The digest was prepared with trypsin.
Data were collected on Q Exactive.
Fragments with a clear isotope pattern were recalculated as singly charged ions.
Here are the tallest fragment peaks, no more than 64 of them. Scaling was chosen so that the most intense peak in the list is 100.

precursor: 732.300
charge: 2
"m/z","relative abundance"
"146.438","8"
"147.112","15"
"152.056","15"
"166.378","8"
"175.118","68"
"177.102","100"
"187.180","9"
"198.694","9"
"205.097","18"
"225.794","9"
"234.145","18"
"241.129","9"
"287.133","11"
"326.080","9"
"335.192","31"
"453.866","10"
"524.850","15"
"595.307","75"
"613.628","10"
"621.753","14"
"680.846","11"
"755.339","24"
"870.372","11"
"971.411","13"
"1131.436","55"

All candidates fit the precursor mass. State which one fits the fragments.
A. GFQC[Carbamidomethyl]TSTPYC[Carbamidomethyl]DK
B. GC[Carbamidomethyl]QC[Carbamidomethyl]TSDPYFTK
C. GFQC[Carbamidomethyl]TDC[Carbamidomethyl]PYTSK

Option C.

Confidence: 99%
Peak identities: y1 147.112 | y2 234.145 | y3 335.192 | y5 595.307 | y6 755.339 | y7 870.372 | y8 971.411 | y9 1131.436 | b2 205.097 | a2 177.102